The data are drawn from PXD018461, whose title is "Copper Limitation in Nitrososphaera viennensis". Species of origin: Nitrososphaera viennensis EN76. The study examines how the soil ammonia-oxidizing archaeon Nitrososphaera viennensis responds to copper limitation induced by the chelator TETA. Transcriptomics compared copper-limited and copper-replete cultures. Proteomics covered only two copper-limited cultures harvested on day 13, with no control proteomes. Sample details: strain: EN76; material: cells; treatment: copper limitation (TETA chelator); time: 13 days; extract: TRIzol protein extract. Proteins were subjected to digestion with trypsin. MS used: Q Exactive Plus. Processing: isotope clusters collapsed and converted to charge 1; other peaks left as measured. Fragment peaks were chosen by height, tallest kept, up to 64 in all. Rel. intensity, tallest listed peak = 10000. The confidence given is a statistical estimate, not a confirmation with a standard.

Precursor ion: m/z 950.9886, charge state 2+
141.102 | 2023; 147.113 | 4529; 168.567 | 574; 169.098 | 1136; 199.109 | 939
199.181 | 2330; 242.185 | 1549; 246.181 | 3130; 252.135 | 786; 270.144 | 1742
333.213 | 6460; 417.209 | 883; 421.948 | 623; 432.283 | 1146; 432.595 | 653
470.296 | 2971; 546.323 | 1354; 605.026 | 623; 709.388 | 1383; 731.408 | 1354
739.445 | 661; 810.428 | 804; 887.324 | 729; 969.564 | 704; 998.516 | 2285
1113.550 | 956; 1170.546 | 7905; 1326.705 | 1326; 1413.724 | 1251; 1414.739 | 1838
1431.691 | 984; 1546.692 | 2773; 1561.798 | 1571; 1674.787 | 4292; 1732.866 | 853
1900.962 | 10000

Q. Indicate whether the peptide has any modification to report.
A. No, none to report.

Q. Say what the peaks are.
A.
* 147.113 = y1
* 199.181 = a2
* 242.185 = internal LK
* 246.181 = y2
* 333.213 = y3
* 432.283 = y4
* 470.296 = b4
* 546.323 = y5
* 709.388 = y6
* 731.408 = b6
* 810.428 = y7
* 998.516 = y9
* 1113.550 = y10
* 1170.546 = y11
* 1431.691 = y13
* 1546.692 = y14
* 1674.787 = y15
* 1900.962 = parent

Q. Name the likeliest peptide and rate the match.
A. LLKDNFGDSTTYNVSVK (prob. 99%)

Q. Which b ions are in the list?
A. b4 and b6.